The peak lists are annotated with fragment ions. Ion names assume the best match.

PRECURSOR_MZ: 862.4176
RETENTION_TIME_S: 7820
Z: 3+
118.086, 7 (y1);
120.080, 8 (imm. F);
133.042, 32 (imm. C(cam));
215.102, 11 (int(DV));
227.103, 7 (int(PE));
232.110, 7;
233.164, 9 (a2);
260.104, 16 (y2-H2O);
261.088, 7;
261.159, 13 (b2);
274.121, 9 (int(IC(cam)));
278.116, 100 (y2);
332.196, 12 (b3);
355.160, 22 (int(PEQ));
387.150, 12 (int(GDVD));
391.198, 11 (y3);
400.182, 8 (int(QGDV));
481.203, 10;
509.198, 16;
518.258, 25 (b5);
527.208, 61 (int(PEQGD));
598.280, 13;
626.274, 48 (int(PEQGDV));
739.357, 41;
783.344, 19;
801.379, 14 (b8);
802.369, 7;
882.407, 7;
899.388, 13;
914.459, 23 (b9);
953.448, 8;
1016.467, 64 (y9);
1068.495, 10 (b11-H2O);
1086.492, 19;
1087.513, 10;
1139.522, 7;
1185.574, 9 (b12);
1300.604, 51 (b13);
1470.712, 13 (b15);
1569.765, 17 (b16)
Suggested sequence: LFAADPDALGDVDVAVPEQGDVIC(cam)V
Confidence: near certain
Monoisotopic mass: 2584.2367 Da | Precursor error: -2.2 ppm | Neutral mass: 2584.231 Da | Termini: one end was not made by the enzyme | Residues whose order the peaks leave open: L1-F2, A4-D5, P6-A8, G10-V12, V14-A15, P17-V22

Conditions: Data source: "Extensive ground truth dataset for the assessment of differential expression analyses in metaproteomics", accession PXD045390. The proteins underwent trypsin digestion. The measurements used Orbitrap Exploris 480 as the mass spectrometer and HCD for fragmentation.